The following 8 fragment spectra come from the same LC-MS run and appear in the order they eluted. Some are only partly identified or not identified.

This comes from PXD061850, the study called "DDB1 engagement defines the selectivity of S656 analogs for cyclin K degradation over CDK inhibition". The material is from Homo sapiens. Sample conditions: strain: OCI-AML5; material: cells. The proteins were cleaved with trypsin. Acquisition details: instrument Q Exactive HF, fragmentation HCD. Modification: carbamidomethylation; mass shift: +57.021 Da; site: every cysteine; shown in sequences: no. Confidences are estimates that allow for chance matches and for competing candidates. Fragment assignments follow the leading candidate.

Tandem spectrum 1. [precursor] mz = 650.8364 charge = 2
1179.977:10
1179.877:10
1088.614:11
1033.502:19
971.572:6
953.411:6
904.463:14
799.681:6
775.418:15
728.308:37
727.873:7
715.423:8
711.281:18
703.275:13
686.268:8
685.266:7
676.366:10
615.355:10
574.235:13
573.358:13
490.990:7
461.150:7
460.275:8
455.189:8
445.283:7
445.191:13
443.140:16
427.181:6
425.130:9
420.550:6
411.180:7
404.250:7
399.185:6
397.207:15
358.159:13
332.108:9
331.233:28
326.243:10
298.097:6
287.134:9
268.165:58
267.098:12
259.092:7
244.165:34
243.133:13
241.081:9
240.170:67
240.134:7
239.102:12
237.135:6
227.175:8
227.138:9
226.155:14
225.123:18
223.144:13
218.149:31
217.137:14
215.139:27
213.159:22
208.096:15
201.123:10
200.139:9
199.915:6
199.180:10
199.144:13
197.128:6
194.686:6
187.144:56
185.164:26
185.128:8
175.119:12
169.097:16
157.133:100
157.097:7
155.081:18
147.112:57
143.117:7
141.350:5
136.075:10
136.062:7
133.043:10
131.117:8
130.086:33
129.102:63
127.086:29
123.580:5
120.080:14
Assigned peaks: y1-H2O+ at 129.10, y1-NH3+ at 130.09, y1+ at 147.11, y2-H2O+ at 200.14, y2-NH3+ at 201.12, y2+ at 218.15, a2+ at 240.17, b2+ at 268.17, y3+ at 331.23, ESD internal at 332.11, DLE internal at 358.16, b3+ at 397.21, ESDL internal at 445.19, y4+ at 460.28, EESD internal at 461.15, y5+ at 573.36, b6-NH3+ at 711.28, b6+ at 728.31, y7+ at 775.42, y8+ at 904.46, b8-NH3+ at 953.41, y9+ at 1033.50
Proposed peptides: {"[Delta:H(2)C(2)]-LQEESDLELAK": "highly likely"}
Modifications: an acetaldehyde adduct on the N-terminus | Matched intensity: 39% | Bonds covered: 8 of 10 | Protein: Eukaryotic translation initiation factor 3 subunit J (EIF3J, O75822) | Measured neutral mass: 1299.658 Da

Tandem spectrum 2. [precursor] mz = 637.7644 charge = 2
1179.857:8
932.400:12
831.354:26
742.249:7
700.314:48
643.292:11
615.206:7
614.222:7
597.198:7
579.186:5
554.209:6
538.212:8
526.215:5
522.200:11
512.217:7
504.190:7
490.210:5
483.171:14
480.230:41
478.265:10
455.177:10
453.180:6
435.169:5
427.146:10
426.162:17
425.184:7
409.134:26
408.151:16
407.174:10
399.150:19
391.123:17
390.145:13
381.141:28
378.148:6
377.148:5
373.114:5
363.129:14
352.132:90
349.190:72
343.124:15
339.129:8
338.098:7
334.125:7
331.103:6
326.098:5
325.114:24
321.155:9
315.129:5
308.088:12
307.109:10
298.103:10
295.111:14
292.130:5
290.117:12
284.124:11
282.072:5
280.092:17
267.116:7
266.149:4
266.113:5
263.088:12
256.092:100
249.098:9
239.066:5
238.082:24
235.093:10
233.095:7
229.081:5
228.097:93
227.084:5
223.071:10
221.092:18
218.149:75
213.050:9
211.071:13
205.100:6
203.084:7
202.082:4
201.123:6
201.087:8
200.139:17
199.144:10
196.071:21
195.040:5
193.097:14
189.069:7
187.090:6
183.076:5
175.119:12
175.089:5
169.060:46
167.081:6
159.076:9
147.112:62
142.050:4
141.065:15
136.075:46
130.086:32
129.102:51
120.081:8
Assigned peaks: y1-H2O+ at 129.10, y1-NH3+ at 130.09, Y immonium at 136.08, b1+ at 142.05, y1+ at 147.11, MA-CO internal at 175.09, MG internal at 189.07, GY-CO internal at 193.10, y2-H2O+ at 200.14, y2-NH3+ at 201.12, NS internal at 202.08, MA internal at 203.08, TM-CO internal at 205.10, y2+ at 218.15, GY internal at 221.09, a2+ at 228.10, TM internal at 233.10, MM-CO internal at 235.09, b2-H2O+ at 238.08, b2-NH3+ at 239.07, b2+ at 256.09, MM internal at 263.09, YM-CO internal at 267.12, TMG internal at 290.12, YM internal at 295.11, a3+ at 315.13, b3-H2O+ at 325.11, b3-NH3+ at 326.10, MMA internal at 334.13, b3+ at 343.12, y3+ at 349.19, MGY internal at 352.13, STMG internal at 377.15, b4-H2O+ at 426.16, b4-NH3+ at 427.15, TMGY internal at 453.18, y4+ at 480.23, MGYM internal at 483.17, b6-H2O+ at 614.22, b6-NH3+ at 615.21, y5+ at 643.29, y6+ at 700.31, y7+ at 831.35, y8+ at 932.40
Proposed peptides: {"[Delta:H(2)C(2)]-DNSTMGYMMAK": "highly likely"}
Modifications: an acetaldehyde adduct on the N-terminus | Matched intensity: 65% | Bonds covered: 10 of 10 | Measured neutral mass: 1273.514 Da

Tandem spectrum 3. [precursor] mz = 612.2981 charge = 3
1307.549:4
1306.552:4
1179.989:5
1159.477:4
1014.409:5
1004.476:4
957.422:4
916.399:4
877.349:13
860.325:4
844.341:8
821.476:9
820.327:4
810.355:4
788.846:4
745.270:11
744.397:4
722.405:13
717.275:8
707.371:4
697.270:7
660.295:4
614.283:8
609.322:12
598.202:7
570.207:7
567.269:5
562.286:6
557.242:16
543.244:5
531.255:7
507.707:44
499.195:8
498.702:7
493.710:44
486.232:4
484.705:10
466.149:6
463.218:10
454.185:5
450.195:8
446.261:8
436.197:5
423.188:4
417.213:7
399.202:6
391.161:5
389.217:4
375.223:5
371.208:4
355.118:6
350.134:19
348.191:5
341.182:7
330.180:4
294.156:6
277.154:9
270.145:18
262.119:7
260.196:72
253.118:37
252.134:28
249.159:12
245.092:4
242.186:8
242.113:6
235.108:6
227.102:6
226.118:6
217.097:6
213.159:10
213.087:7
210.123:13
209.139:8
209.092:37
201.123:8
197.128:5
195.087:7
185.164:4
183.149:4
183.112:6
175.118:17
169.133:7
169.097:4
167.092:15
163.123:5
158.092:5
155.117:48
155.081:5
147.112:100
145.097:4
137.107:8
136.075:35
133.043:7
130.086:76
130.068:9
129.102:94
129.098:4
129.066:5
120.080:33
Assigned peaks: F immonium at 120.08, y1-H2O+ at 129.10, y1-NH3+ at 130.09, C(cam) immonium at 133.04, Y immonium at 136.08, y1+ at 147.11, GH-CO internal at 167.09, VL-CO internal at 185.16, GH internal at 195.09, VL internal at 213.16, YA internal at 235.11, y2-H2O+ at 242.19, LY-CO internal at 249.16, b2-H2O+ at 252.13, b2-NH3+ at 253.12, y2+ at 260.20, FN internal at 262.12, b2+ at 270.15, LY internal at 277.15, GHV internal at 294.16, LYA internal at 348.19, YAD internal at 350.13, CGH internal at 355.12, y3+ at 375.22, a3+ at 389.22, FNE internal at 391.16, b3-H2O+ at 399.20, b3+ at 417.21, y4+ at 446.26, CGHV internal at 454.19, LYAD internal at 463.22, b8-H2O++ at 498.70, b8-NH3++ at 499.20, b8++ at 507.71, b4+ at 531.26, b9++ at 557.24, y5+ at 609.32, b5+ at 660.30, y6+ at 722.41, b6+ at 820.33, y7+ at 821.48, b7-NH3+ at 860.33, b7+ at 877.35, b8+ at 1014.41
Proposed peptides: {"[Delta:H(2)C(2)]-DKFNECGHVLYADIK": "highly likely"}
Modifications: an acetaldehyde adduct on the N-terminus | Matched intensity: 64% | Bonds covered: 13 of 14 | Protein: Heterogeneous nuclear ribonucleoprotein M (HNRNPM, P52272) | Measured neutral mass: 1833.872 Da

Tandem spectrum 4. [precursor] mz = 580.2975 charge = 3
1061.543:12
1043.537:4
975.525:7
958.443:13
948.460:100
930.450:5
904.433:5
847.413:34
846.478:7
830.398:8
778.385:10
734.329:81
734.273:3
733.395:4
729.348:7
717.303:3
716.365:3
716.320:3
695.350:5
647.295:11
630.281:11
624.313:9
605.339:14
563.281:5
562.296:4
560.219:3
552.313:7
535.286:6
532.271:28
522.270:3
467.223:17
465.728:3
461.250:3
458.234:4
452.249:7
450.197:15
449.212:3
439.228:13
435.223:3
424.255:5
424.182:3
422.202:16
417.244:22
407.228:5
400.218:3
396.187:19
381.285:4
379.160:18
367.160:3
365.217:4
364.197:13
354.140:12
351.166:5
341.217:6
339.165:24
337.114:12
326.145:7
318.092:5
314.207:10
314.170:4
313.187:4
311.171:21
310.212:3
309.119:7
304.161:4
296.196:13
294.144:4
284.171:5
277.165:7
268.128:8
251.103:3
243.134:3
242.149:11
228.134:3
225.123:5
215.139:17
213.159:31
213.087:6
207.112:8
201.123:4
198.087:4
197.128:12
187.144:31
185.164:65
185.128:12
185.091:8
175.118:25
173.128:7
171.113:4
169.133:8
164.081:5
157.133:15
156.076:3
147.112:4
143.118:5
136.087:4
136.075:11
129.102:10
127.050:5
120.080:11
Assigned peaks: y1-H2O+ at 129.10, Y immonium at 136.08, a1+ at 136.09, y1+ at 147.11, b1+ at 164.08, b2+ at 277.17, y2+ at 284.17, b3+ at 364.20, y4+ at 458.23, b4+ at 461.25, b5+ at 624.31, y6+ at 630.28, b6+ at 695.35, y7+ at 729.35, b7-H2O+ at 778.39, y8+ at 830.40
Proposed peptides: {"[Delta:H(2)C(2)]-HLSPYATLTVGDSSHK": "about even"}
Measured neutral mass: 1737.871 Da

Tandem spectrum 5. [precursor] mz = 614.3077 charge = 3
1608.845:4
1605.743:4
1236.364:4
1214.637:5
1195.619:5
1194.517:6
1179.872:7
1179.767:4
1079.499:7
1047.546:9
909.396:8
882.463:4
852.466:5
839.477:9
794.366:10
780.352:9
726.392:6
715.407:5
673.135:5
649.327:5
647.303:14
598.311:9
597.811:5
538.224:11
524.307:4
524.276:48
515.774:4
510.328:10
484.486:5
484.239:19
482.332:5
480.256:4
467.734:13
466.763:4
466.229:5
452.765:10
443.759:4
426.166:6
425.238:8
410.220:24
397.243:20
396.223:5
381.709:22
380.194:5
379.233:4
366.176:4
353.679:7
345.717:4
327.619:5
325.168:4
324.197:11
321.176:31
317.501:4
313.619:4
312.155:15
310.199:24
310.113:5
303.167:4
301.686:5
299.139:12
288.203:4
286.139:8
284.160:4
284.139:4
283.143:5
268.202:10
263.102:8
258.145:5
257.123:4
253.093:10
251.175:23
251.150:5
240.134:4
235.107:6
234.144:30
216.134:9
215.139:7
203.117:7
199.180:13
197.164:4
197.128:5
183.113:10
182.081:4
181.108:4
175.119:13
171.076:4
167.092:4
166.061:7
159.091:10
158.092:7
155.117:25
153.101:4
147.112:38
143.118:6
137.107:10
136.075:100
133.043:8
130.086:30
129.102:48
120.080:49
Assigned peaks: F immonium at 120.08, y1-H2O+ at 129.10, y1-NH3+ at 130.09, Y immonium at 136.08, y1+ at 147.11, y2-H2O+ at 216.13, y2+ at 234.14, DF-CO internal at 235.11, KE-H2O internal at 240.13, IH internal at 251.15, b2-NH3+ at 251.18, HD internal at 253.09, KE internal at 258.15, DF internal at 263.10, b2+ at 268.20, DGL internal at 286.14, y3-H2O+ at 303.17, HDG internal at 310.11, y3+ at 321.18, b5++ at 324.20, IHD internal at 366.18, b3-H2O+ at 379.23, EIH internal at 380.19, b6++ at 381.71, b3+ at 397.24, b7++ at 410.22, DFY internal at 426.17, y4-H2O+ at 466.23, b8++ at 466.76, a4+ at 482.33, y4+ at 484.24, b4+ at 510.33, b9++ at 524.28, b10++ at 597.81, y5+ at 647.30, y6+ at 794.37, y7+ at 909.40, b9+ at 1047.55, y9+ at 1079.50
Proposed peptides: {"[Delta:H(2)C(2)]-IKEIHDGLDFYYSSK": "highly likely"}
Modifications: an acetaldehyde adduct on the N-terminus | Matched intensity: 62% | Bonds covered: 13 of 14 | Protein: 60S ribosomal export protein NMD3 (NMD3, Q96D46) | Measured neutral mass: 1839.901 Da

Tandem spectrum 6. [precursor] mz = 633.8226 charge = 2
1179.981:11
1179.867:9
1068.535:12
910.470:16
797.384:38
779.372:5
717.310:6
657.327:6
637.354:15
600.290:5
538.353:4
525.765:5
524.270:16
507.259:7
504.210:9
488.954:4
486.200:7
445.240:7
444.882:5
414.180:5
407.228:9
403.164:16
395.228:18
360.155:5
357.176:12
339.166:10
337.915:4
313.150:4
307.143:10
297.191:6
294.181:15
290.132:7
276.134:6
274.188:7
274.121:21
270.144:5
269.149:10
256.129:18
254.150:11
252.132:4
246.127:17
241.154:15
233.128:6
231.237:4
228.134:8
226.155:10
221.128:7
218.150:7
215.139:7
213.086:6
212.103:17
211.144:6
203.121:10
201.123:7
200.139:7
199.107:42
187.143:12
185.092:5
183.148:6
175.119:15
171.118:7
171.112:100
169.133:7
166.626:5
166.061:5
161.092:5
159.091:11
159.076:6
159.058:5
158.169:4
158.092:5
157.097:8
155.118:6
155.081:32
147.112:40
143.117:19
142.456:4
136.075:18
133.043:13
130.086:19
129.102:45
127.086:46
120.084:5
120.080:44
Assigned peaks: F immonium at 120.08, y1-H2O+ at 129.10, y1-NH3+ at 130.09, C(cam) immonium at 133.04, y1+ at 147.11, GT internal at 159.08, a2+ at 171.11, TI-CO internal at 187.14, b2+ at 199.11, TI internal at 215.14, a3+ at 228.13, IC-CO internal at 246.13, b3+ at 256.13, IC internal at 274.12, y2+ at 294.18, b4-H2O+ at 339.17, b4+ at 357.18, y3+ at 395.23, CLE internal at 403.16, CLET internal at 504.21, y4+ at 524.27, y9-H2O++ at 525.77, y5+ at 637.35, y6-H2O+ at 779.37, y6+ at 797.38, y7+ at 910.47, y9+ at 1068.54
Proposed peptides: {"[Delta:H(2)C(2)]-TAGTICLETFK": "highly likely"}
Modifications: an acetaldehyde adduct on the N-terminus | Matched intensity: 54% | Bonds covered: 9 of 10 | Measured neutral mass: 1265.631 Da

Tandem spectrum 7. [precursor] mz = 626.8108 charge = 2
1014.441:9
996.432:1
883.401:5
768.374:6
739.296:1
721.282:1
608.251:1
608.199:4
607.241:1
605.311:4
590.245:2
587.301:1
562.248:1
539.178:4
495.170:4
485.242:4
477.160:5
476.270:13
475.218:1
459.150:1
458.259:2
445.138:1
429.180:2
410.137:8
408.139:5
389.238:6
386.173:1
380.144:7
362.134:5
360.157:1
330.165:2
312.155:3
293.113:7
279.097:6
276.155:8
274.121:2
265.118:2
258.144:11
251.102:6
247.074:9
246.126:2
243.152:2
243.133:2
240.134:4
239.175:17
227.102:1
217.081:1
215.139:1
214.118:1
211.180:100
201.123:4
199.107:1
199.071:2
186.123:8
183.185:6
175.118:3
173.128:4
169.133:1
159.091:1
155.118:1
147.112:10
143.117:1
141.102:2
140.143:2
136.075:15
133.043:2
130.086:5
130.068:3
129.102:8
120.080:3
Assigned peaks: y1-H2O+ at 129.10, y1-NH3+ at 130.09, Y immonium at 136.08, y1+ at 147.11, SL-CO internal at 173.13, ES-H2O internal at 199.07, SL internal at 201.12, a2+ at 211.18, LE-CO internal at 215.14, ES internal at 217.08, b2+ at 239.18, LE internal at 243.13, MD internal at 247.07, DY-CO internal at 251.10, y2-H2O+ at 258.14, YE-CO internal at 265.12, y2+ at 276.16, DY internal at 279.10, YE internal at 293.11, ESL-H2O internal at 312.16, ESL internal at 330.17, IMD internal at 360.16, YES-H2O internal at 362.13, YES internal at 380.14, y3+ at 389.24, DYE internal at 408.14, MDY internal at 410.14, y4-H2O+ at 458.26, y4+ at 476.27, b4+ at 485.24, DYES internal at 495.17, MDYE internal at 539.18, y5-H2O+ at 587.30, y5+ at 605.31, y6+ at 768.37, y7+ at 883.40, y8-H2O+ at 996.43, y8+ at 1014.44
Proposed peptides: {"[Delta:H(2)C(2)]-VIMDYESLEK": "highly likely"}
Modifications: an acetaldehyde adduct on the N-terminus | Matched intensity: 82% | Bonds covered: 8 of 9 | Protein: Purine nucleoside phosphorylase (PNP, P00491) | Measured neutral mass: 1251.607 Da

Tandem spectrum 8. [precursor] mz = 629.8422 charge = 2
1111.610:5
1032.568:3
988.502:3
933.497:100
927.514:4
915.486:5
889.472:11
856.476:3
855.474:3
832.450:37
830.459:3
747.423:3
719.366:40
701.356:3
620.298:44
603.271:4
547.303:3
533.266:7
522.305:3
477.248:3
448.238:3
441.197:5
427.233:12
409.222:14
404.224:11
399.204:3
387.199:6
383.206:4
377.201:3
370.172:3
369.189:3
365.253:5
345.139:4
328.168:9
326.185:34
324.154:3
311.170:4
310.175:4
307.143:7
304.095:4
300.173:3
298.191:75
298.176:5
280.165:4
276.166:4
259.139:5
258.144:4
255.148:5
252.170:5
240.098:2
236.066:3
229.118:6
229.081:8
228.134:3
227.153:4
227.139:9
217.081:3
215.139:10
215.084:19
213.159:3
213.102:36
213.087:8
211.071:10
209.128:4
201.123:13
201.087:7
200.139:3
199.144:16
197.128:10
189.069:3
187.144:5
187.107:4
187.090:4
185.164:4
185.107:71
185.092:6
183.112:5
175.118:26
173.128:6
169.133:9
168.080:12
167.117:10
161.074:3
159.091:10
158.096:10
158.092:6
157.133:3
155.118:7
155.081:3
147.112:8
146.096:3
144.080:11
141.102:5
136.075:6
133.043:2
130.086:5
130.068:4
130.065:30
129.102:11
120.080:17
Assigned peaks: y1-NH3+ at 158.09, W immonium at 159.09, y1+ at 175.12, LV-CO internal at 185.16, VS internal at 187.11, TL-CO internal at 187.14, TL-H2O internal at 197.13, LV internal at 213.16, TL internal at 215.14, SE internal at 217.08, y2-NH3+ at 259.14, y2+ at 276.17, a2+ at 298.19, b2+ at 326.19, SEQ internal at 345.14, y3-NH3+ at 387.20, y3+ at 404.22, b3-H2O+ at 409.22, b3+ at 427.23, b4-H2O+ at 522.31, y4+ at 533.27, y5-NH3+ at 603.27, y5+ at 620.30, y6-H2O+ at 701.36, y6+ at 719.37, y7+ at 832.45, y8-H2O+ at 915.49, y8+ at 933.50
Proposed peptides: {"[Delta:H(2)C(2)]-LWTLVSEQTR": "highly likely"}
Modifications: an acetaldehyde adduct on the N-terminus | Matched intensity: 48% | Bonds covered: 8 of 9 | Protein: Large ribosomal subunit protein uL15 (RPL27A, P46776) | Measured neutral mass: 1257.670 Da